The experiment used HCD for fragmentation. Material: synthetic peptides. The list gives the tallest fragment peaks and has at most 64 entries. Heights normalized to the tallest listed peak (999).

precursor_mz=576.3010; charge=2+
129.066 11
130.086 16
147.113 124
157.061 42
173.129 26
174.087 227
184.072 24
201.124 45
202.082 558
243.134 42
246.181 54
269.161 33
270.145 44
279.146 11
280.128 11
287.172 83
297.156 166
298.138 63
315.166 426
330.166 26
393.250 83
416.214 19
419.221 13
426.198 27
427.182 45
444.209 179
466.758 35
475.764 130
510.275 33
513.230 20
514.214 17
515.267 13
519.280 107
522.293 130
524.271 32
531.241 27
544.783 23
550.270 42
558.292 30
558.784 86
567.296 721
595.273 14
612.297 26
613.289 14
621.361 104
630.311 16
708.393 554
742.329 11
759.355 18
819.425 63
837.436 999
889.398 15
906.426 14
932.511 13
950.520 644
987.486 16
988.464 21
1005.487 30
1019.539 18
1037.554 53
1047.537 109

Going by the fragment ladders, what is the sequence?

Given a precursor m/z of 576.3010 and a charge of 2+, the neutral mass equals 1150.587 Da.

The y ladder begins at 19.018 (water plus a proton) and is read from the C-terminus:
y1 147.113: +128.095 = K
y2 246.181: +99.068 = V
y3 393.250: +147.069 = F
y4 522.293: +129.043 = E
y5 621.361: +99.068 = V
y6 708.393: +87.032 = S
y7 837.436: +129.043 = E
y8 950.520: +113.084 = L/I
y9 1037.554: +87.034 = S
The gap from the last y ion to the whole peptide (MH+) is 114.04, which corresponds to N

b series from the N-terminal end, starting value H+ (1.007):
b2 202.082: +201.075 = a gap that could be N + S
b3 315.166: +113.084 = L/I
b4 444.209: +129.043 = E
b5 531.241: +87.032 = S
b6 630.311: +99.070 = V
b7 759.355: +129.044 = E
b8 906.426: +147.071 = F
b9 1005.487: +99.061 = V
Gap between the last b ion and the whole peptide (MH+, less water): 128.10 = K

Match: NSLESVEFVK, calculated mass 1150.587 Da. These steps cannot tell L from I.

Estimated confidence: confident, 99%
Peak identities:
130.086: y1-NH3
147.113: y1
173.129: int(SL-CO)
174.087: a2
184.072: b2-H2O
201.124: int(SL)
202.082: b2
243.134: int(LE)
246.181: y2
287.172: a3
297.156: b3-H2O
298.138: b3-NH3
315.166: b3
330.166: int(SLE)
393.250: y3
416.214: a4
419.221: y7^2+
426.198: b4-H2O
427.182: b4-NH3
444.209: b4
466.758: y8-H2O^2+
475.764: y8^2+
510.275: y9-H2O^2+
513.230: b5-H2O
514.214: b5-NH3
519.280: y9^2+
522.293: y4
531.241: b5
567.296: precursor-H2O^2+
612.297: b6-H2O
613.289: b6-NH3
621.361: y5
630.311: b6
708.393: y6
742.329: b7-NH3
759.355: b7
819.425: y7-H2O
837.436: y7
889.398: b8-NH3
906.426: b8
932.511: y8-H2O
950.520: y8
987.486: b9-H2O
988.464: b9-NH3
1005.487: b9
1019.539: y9-H2O
1037.554: y9